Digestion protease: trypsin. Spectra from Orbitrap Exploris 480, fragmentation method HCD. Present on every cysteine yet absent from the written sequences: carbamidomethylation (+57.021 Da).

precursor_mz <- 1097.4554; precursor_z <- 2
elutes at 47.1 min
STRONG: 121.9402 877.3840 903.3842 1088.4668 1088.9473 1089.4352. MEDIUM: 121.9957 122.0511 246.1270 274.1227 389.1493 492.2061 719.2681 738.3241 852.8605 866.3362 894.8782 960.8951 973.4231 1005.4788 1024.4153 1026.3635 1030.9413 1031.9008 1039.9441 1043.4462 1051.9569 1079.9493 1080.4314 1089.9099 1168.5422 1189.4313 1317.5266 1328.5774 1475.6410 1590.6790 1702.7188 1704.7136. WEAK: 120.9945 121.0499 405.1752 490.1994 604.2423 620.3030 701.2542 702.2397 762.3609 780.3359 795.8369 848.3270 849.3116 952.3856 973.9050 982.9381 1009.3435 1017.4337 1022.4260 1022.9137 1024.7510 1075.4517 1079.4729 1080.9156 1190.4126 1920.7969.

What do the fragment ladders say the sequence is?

At charge 2+, a precursor m/z of 1097.4554 gives a neutral mass of 2192.896 Da.

y ladder, starting at 19.018 for water plus a proton, read from the C-terminus:
y(n) 405.1752: +386.1574 = a gap (residues unknown)
y(n) 492.2061: +87.0309 = S
y(n) 620.3030: +128.0969 = K
y(n) 780.3359: +160.0329 = C(+57.02)
y(n) 877.3840: +97.0481 = P
y(n) 1005.4788: +128.0948 = K
y(n) 1168.5422: +163.0634 = Y
y(n) 1328.5774: +160.0352 = C(+57.02)
y(n) 1475.6410: +147.0636 = F
y(n) 1590.6790: +115.0380 = D
y(n) 1704.7136: +114.0346 = N
y(n) 1920.7969: +216.0833 = a gap consistent with D + T, or E + S
The whole peptide (MH+) lies 273.11 above the last y ion, matching a gap consistent with C(+57.02) + L/I, or S + W

Take a proton (1.007) as the start and read the b series from the N-terminus:
b2 274.1227: +273.1154 = a gap consistent with C(+57.02) + L/I, or S + W
b3 389.1493: +115.0266 = D
b4 490.1994: +101.0501 = T
b5 604.2423: +114.0429 = N
b6 719.2681: +115.0258 = D
b7 866.3362: +147.0681 = F
b8 1026.3635: +160.0273 = C(+57.02)
b9 1189.4313: +163.0678 = Y
b10 1317.5266: +128.0953 = K
b(n) 1702.7188: +385.1922 = a gap (residues unknown)

These singly charged ions give only part of the sequence: [273.1154]DTNDFCYKPCKS[386.1574].

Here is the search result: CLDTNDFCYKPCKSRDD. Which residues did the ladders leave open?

273.1154 = C[+57.0215]L (calculated 273.115)
386.1574 = RDD (calculated 386.155)
Whole peptide: calculated 2192.893 Da, measured 2192.896.

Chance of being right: 0.99
Labelled peaks: a2 at 246.1270, b2 at 274.1227, b3 at 389.1493, y3 at 405.1752, b4 at 490.1994, y4 at 492.2061, b5 at 604.2423, y5 at 620.3030, b6-H2O at 701.2542, b6-NH3 at 702.2397, b6 at 719.2681, y11 2+ at 738.3241, y6 at 780.3359, y12 2+ at 795.8369, b7-H2O at 848.3270, b7-NH3 at 849.3116, y13 2+ at 852.8605, b7 at 866.3362, y7 at 877.3840, y14-NH3 2+ at 894.8782, y14 2+ at 903.3842, y15-NH3 2+ at 952.3856, y15 2+ at 960.8951, b15 2+ at 973.4231, y8 at 1005.4788, b8-NH3 at 1009.3435, y16 2+ at 1017.4337, b16-NH3 2+ at 1022.4260, b8 at 1026.3635, b16 2+ at 1030.9413, parent-NH3 2+ at 1088.9473, y9 at 1168.5422, b9 at 1189.4313, b10 at 1317.5266, y10 at 1328.5774, y11 at 1475.6410, y12 at 1590.6790, b13 at 1702.7188, y13 at 1704.7136, y15 at 1920.7969